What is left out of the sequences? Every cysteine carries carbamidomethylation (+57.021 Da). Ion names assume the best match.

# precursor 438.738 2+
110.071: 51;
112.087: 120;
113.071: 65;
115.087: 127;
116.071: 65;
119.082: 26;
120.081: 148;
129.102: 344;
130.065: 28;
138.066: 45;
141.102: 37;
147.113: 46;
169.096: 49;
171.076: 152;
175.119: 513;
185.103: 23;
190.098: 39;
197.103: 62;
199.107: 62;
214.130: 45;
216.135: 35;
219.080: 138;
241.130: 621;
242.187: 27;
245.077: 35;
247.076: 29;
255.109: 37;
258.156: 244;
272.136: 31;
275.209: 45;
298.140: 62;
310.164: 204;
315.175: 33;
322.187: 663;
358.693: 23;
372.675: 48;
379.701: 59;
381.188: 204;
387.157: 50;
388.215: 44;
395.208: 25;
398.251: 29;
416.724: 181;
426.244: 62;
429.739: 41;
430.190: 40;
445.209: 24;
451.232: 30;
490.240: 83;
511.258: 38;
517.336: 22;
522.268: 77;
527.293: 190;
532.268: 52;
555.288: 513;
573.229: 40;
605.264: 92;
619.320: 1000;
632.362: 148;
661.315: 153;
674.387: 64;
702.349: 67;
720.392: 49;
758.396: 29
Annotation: 619.320 -> y5, 322.187 -> y2, 241.130 -> b2-NH3, 175.119 -> y1, 555.288 -> b5, 258.156 -> b2, 310.164 -> y5^2+, 527.293 -> a5, 120.081 -> F immonium, 112.087 -> R-NH3 immonium, 522.268 -> y4, 298.140 -> internal PAE, 426.244 -> b4, 379.701 -> y6-NH3^2+, 169.096 -> internal PA, 388.215 -> y6^2+, 141.102 -> internal PA-CO, 451.232 -> y3, 758.396 -> y6-NH3, 398.251 -> a4, 445.209 -> internal PAEF
Best candidate: TRPAEFR
ID confidence: 99%
Modified residues: none | Molecular formula: C38H61N13O11 | Theoretical neutral mass: 875.4613 Da | Share of listed intensity explained: 61% | Stretches of unproven order: none

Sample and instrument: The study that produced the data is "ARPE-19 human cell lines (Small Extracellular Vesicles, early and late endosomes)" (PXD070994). Material from Homo sapiens was analysed. Experimental condition: strain: ARPE-19; material: late endosomes; genotype: wild type. Peptides were generated by digestion with trypsin. Spectrometer: Q Exactive HF.